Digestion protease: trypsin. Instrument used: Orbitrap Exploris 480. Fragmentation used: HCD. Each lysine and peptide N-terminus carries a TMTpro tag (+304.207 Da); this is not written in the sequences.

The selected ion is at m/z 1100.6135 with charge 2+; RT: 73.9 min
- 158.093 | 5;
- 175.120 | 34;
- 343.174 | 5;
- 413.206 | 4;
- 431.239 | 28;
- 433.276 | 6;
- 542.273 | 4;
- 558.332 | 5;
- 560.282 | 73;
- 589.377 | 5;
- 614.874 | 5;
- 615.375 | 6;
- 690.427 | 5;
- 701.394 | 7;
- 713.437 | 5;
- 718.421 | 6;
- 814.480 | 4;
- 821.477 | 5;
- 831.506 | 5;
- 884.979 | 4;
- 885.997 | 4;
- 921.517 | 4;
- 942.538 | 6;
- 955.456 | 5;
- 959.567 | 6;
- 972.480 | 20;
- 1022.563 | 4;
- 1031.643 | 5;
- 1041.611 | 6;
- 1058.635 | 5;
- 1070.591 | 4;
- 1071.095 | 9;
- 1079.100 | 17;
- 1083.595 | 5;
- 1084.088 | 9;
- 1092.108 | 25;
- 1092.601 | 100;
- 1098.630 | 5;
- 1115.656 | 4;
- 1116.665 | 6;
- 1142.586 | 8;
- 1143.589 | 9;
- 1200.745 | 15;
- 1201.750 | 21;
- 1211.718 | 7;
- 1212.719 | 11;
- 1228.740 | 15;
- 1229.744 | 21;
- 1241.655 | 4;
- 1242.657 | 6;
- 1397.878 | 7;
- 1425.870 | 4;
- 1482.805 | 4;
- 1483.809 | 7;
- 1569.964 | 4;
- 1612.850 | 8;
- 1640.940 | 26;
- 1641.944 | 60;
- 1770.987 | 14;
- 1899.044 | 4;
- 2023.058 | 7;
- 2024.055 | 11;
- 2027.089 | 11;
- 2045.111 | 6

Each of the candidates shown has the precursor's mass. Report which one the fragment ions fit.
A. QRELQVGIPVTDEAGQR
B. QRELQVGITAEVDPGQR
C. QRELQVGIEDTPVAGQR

A (QRELQVGIPVTDEAGQR). Counting the matched b and y ions gives 17 for A, 14 for B and 15 for C.

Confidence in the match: 0.99
Fragment annotation: 560.282 y5 | 175.120 y1 | 431.239 y4 | 1640.940 b12 | 1092.108 p-NH3 2+ | 1229.744 b8 13C | 1201.750 a8 13C | 972.480 y9 | 1200.745 a8 | 1228.740 b8 | 1143.589 y11 13C | 1142.586 y11 | 701.394 b3-NH3 | 1483.809 y14 13C | 1211.718 b8-NH3 | 1242.657 y12 13C | 615.375 b8 2+ 13C | 959.567 b5 | 1041.611 b6-NH3 | 942.538 b5-NH3 | 433.276 b1 | 718.421 b3 | 589.377 b2 | 1098.630 b7-NH3 | 831.506 b4 | 614.874 b8 2+ | 1058.635 b6 | 955.456 y9-NH3 | 343.174 y3-NH3 | 158.093 y1-NH3 | 690.427 a3 | 1115.656 b7 | 413.206 internal PVTD | 1241.655 y12 | 814.480 b4-NH3 | 1482.805 y14 | 542.273 y5-H2O